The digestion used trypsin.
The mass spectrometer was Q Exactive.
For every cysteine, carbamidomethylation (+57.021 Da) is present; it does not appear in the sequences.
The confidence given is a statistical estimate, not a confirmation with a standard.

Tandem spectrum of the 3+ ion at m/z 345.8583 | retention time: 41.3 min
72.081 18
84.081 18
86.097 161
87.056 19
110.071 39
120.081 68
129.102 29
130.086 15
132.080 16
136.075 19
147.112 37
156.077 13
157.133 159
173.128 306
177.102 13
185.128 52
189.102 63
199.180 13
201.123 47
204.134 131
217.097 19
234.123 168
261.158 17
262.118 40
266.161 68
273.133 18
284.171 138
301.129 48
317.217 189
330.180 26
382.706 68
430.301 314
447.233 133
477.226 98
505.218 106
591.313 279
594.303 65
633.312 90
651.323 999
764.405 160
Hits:
- SLALGFYHK | 99%
Mods: none | Molecular formula: C50H74N12O12 | Monoisotopic mass: 1034.5549 Da | Precursor mass error: -1.8 ppm | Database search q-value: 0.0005
Peak assignments:
72.081 18 unassigned
84.081 18 immonium K-NH3
86.097 161 immonium L/I
87.056 19 unassigned
110.071 39 immonium H
120.081 68 immonium F
129.102 29 y1-H2O
130.086 15 y1-NH3
132.080 16 unassigned
136.075 19 immonium Y
147.112 37 y1
156.077 13 unassigned
157.133 159 internal LA-CO
173.128 306 a2
177.102 13 unassigned
185.128 52 internal LA
189.102 63 unassigned
199.180 13 unassigned
201.123 47 b2
204.134 131 unassigned
217.097 19 unassigned
234.123 168 unassigned
261.158 17 unassigned
262.118 40 unassigned
266.161 68 y2-H2O
273.133 18 internal YH-CO
284.171 138 y2
301.129 48 internal YH
317.217 189 unassigned
330.180 26 unassigned
382.706 68 y6++
430.301 314 unassigned
447.233 133 y3
477.226 98 unassigned
505.218 106 internal GFYH
591.313 279 unassigned
594.303 65 y4
633.312 90 unassigned
651.323 999 y5
764.405 160 y6